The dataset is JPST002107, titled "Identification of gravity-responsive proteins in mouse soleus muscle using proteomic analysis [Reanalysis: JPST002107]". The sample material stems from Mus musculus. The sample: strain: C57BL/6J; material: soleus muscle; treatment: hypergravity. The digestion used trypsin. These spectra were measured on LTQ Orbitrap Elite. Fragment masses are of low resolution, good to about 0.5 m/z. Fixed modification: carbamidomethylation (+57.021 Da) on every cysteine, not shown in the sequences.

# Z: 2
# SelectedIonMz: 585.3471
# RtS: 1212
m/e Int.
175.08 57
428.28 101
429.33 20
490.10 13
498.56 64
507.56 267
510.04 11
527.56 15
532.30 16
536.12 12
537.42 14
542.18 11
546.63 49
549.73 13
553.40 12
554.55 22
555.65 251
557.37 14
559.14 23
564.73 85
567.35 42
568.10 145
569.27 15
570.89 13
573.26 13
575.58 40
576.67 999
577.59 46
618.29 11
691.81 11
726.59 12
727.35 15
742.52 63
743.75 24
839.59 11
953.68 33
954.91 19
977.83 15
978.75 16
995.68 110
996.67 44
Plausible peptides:
  VRGDAGVALRR: 0.99
Molecular formula: C48H88N20O14 | Monoisotopic mass: 1168.6789 Da | Mass error: +0.6 ppm | Explained intensity: 50% | Backbone bonds with an ion: 2 of 10 | From protein: Tripartite motif-containing protein 72 (Trim72, Q1XH17) | Protein's organism: Mus musculus | Neutral mass: 1168.680 Da
Annotation:
175.08 → y1
428.28 → b4
429.33 → b4 isotope
576.67 → prec-H2O++
742.52 → y7
995.68 → b10
996.67 → b10 isotope